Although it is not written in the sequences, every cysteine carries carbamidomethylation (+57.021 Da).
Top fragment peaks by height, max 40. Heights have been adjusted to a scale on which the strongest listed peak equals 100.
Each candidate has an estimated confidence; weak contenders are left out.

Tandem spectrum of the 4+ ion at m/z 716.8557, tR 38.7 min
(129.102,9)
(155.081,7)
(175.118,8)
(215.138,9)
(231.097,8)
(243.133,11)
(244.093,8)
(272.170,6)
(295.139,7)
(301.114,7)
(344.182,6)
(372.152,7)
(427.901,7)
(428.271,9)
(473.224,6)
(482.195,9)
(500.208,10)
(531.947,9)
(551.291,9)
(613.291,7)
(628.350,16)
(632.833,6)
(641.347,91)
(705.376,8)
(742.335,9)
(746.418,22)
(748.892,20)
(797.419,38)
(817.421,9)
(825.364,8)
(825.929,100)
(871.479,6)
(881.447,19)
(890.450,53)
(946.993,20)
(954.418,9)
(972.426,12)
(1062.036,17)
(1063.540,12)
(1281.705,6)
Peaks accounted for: y1+ = 175.118 | y2+ = 272.170 | y3+ = 428.271 | y5+ = 628.350 | y7+ = 871.479 | y11++ = 641.347 | y11+++ = 427.901 | y12++ = 705.376 | y13++ = 748.892 | y14++ = 797.419 | y14+++ = 531.947 | y15++ = 825.929 | y16++ = 890.450 | y17++ = 946.993 | y19++ = 1062.036 | b3+ = 244.093 | b4+ = 301.114 | b5+ = 372.152 | b7+ = 500.208 | b8+ = 613.291 | b9+ = 742.335 | b11+ = 972.426 | y11-NH3++ = 632.833 | y15-NH3++ = 817.421 | y16-H2O++ = 881.447 | b7-H2O+ = 482.195 | b10-H2O+ = 825.364 | b11-H2O+ = 954.418 | internal GP = 155.081 | internal LE-CO = 215.138 | internal ET = 231.097 | internal LE = 243.133 | internal LET = 344.182 | internal LETE = 473.224
Leading candidate: AGDGAGALETELEGPSQPALEKDAERPR
Est. probability: 99%
Modifications: none; Monoisotopic mass: 2863.3948 Da; Intensity explained: 90%; Species: Homo sapiens; Observed mass: 2863.394 Da; Order not fixed by the main ion series: A1-D3, G6-A7, T10-E11, P18-E21, K22-D23, A24-E25

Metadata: The origin of the sample is Homo sapiens. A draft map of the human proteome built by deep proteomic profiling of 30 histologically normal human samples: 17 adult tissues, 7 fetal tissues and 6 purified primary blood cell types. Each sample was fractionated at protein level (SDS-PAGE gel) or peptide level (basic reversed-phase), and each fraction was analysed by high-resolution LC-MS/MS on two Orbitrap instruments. Recorded for this sample: clinical group: histologically normal; time: fetal; material: heart; extract: basic reversed-phase peptide fractionation; method: basic reversed-phase fractionation, LTQ Orbitrap Elite; fraction: 04. The protein sample was treated with trypsin for digestion. Fragmentation = HCD.